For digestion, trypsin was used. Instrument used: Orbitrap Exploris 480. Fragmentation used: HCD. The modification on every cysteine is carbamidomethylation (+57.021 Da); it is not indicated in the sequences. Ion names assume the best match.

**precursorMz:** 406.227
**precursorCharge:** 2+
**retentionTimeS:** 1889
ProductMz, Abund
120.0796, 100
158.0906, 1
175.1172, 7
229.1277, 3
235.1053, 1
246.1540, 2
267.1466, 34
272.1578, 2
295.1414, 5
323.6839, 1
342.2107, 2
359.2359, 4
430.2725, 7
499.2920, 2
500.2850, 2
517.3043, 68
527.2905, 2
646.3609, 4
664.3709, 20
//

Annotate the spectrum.
y1 +R 175.1172, y3 +AL 359.2359, y4 +A 430.2725, y5 +S 517.3043, y6 +F 664.3709, b2 +FF 295.1414, y1-NH3 158.0906, y3-NH3 342.2107, y5-H2O 499.2920, y6-H2O 646.3609, y6-H2O^2 323.6839, a2 267.1466, int(FS) 235.1053, Imm-F 120.0796

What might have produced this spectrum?
FFSAALR [good, 95%]